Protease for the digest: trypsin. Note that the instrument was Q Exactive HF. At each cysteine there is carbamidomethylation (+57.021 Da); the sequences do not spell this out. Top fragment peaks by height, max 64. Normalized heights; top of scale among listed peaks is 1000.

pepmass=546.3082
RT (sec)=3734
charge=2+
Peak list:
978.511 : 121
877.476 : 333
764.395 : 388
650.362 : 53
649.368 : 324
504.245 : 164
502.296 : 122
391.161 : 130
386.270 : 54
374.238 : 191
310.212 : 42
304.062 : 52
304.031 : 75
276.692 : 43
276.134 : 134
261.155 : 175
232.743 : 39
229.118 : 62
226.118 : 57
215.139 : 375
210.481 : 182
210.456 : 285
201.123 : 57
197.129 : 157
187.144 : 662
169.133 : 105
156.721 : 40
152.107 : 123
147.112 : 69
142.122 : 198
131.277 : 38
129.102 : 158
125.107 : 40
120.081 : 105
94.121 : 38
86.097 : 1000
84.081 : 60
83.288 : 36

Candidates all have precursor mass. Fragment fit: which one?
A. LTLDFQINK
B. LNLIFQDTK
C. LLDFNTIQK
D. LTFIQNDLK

LTLDFQINK, candidate A. Matched fragment ions of the b and y series: 9 for A, 2 for B, 2 for C and 4 for D.

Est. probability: 99%
Annotated peaks:
immonium L/I: 86.097
a2: 187.144
y6: 764.395
b2: 215.139
y7: 877.476
y5: 649.368
y3: 374.238
y2: 261.155
int(LDFQ): 504.245
y1-H2O: 129.102
b2-H2O: 197.129
int(FQ): 276.134
int(DFQ): 391.161
y4: 502.296
y8: 978.511
immonium F: 120.081
y1: 147.112
int(LD): 229.118
immonium K-NH3: 84.081
int(LD-CO): 201.123
b3-H2O: 310.212